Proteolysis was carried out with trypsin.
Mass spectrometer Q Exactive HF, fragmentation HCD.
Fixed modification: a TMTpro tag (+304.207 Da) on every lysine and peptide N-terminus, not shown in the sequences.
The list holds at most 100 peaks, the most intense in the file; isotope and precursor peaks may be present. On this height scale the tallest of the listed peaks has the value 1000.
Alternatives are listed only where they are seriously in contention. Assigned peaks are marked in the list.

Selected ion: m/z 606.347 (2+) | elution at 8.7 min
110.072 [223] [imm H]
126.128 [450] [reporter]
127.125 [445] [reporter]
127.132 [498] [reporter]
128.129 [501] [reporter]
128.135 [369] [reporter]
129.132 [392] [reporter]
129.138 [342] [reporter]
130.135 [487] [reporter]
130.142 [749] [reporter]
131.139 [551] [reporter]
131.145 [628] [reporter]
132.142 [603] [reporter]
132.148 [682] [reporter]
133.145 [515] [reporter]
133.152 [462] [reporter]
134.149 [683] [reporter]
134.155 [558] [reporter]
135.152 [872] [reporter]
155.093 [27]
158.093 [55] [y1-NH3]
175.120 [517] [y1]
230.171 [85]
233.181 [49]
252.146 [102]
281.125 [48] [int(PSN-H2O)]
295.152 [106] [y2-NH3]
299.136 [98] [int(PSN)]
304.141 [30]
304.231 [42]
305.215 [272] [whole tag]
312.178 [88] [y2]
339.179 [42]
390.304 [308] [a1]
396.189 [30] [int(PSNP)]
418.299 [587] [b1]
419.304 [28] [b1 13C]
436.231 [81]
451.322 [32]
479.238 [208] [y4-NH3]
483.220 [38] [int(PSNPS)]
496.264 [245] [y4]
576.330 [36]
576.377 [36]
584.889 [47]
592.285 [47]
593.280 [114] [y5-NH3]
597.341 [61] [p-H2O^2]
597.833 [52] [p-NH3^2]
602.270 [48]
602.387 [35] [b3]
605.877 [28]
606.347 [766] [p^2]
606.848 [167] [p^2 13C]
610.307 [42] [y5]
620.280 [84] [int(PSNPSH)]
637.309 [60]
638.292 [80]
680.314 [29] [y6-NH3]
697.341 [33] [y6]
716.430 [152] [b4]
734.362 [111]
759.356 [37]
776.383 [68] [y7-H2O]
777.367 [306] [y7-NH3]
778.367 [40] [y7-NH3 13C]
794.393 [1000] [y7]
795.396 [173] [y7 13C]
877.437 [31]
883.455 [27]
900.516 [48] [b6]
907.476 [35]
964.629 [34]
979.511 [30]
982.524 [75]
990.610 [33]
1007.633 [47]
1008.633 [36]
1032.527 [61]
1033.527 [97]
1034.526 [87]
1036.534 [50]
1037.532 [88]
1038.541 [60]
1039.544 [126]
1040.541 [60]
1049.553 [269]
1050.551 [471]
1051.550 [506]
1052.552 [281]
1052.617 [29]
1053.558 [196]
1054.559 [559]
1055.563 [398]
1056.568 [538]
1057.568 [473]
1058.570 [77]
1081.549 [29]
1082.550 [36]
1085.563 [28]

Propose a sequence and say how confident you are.
1. IPSNPSHR [very strong, 99%]